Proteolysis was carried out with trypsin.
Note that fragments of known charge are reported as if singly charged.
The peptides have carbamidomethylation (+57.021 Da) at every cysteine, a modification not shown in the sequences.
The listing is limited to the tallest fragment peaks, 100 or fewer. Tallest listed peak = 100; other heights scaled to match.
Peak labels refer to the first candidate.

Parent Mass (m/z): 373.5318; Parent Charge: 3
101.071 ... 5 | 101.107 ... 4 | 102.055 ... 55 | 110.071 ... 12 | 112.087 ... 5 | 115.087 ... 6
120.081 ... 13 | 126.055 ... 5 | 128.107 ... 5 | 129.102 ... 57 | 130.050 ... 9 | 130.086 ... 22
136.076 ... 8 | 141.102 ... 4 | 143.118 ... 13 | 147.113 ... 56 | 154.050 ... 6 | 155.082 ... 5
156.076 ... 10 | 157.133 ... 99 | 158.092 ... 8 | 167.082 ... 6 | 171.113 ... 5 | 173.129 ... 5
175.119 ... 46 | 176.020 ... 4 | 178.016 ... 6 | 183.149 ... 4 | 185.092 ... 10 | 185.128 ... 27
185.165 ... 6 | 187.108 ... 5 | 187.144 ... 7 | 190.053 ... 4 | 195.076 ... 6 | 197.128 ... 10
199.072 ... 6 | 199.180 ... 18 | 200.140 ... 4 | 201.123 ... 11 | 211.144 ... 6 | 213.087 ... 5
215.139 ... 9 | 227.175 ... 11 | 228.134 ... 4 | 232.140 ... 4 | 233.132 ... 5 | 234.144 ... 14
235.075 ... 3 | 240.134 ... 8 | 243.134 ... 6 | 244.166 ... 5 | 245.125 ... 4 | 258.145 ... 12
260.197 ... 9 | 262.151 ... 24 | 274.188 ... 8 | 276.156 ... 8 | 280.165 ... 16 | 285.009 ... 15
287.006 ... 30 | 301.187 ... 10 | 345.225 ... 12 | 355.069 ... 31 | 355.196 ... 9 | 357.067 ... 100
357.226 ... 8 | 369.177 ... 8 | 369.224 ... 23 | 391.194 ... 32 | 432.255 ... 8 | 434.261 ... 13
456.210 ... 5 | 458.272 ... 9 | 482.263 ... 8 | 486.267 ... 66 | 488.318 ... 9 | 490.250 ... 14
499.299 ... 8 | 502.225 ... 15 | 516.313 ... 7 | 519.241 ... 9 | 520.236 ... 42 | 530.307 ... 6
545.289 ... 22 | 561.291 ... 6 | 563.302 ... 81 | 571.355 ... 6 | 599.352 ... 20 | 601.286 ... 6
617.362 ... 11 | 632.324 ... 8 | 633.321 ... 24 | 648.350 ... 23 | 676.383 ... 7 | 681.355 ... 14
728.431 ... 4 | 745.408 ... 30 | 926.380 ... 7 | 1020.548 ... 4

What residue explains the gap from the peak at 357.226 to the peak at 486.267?
With a residue mass of 129.043, glutamate (E) matches the gap of 129.041.

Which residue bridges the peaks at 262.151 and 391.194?
With a residue mass of 129.043, glutamate (E) matches the gap of 129.043.

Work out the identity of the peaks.
175.119 -> y1, 262.151 -> y2, 391.194 -> y3, 520.236 -> y4, 633.321 -> y5, 357.226 -> b3, 486.267 -> b4, 599.352 -> b5, 158.092 -> y1-NH3, 245.125 -> y2-NH3, 502.225 -> y4-H2O, 120.081 -> b2-NH3(2+), 458.272 -> a4, 571.355 -> a5, 102.055 -> imm(E), 112.087 -> imm(R-NH3)

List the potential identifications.
RVTELEESR (prob. 99%)